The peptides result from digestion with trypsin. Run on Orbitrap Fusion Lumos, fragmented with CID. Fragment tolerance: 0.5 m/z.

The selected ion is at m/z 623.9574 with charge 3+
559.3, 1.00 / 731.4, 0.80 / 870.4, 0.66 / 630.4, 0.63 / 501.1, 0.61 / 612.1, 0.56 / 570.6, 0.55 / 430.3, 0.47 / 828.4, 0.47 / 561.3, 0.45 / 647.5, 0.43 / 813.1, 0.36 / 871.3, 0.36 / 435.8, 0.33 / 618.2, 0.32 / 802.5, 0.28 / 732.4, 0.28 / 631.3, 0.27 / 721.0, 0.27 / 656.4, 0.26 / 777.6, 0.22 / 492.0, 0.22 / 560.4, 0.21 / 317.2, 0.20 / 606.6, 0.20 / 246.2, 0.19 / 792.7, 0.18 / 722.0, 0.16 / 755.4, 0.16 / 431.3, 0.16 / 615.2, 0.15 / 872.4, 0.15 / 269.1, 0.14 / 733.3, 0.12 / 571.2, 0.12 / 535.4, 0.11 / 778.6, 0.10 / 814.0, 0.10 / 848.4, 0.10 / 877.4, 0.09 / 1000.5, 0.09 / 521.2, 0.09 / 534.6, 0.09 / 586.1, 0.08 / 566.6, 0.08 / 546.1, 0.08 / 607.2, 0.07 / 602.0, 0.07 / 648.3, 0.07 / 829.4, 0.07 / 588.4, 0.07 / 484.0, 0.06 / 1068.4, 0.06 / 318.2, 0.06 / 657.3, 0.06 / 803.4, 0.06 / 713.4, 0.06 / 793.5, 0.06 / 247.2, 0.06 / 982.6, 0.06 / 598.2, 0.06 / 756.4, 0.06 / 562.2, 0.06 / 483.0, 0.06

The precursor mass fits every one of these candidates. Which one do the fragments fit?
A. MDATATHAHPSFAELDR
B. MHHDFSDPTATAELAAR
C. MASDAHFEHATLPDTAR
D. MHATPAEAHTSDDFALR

Result: B, MHHDFSDPTATAELAAR. Match counts for b and y ions: 5 for A, 24 for B, 7 for C and 6 for D.

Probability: 99%
Fragment matches: 559.3 is y5, 731.4 is y7, 870.4 is b7 or y16^2, 630.4 is y6, 501.1 is y10^2, 570.6 is b10^2, 430.3 is y4, 561.3 is b10-H2O^2, 647.5 is b12-H2O^2, 813.1 is b15^2, 435.8 is b7^2, 618.2 is parent-H2O^3, 802.5 is y8, 732.4 is y7+i, 631.3 is y6+i, 721.0 is b13^2, 656.4 is b12^2, 777.6 is b14^2, 560.4 is y5+i, 317.2 is y3, 246.2 is y2, 755.4 is b6, 431.3 is y4+i, 269.1 is b2, 848.4 is b16^2, 1000.5 is y10, 521.2 is b4, 534.6 is b9^2 or y15^3, 602.0 is y12^2, 1068.4 is b9, 803.4 is y8+i, 713.4 is y7-H2O, 982.6 is y10-H2O, 756.4 is b6+i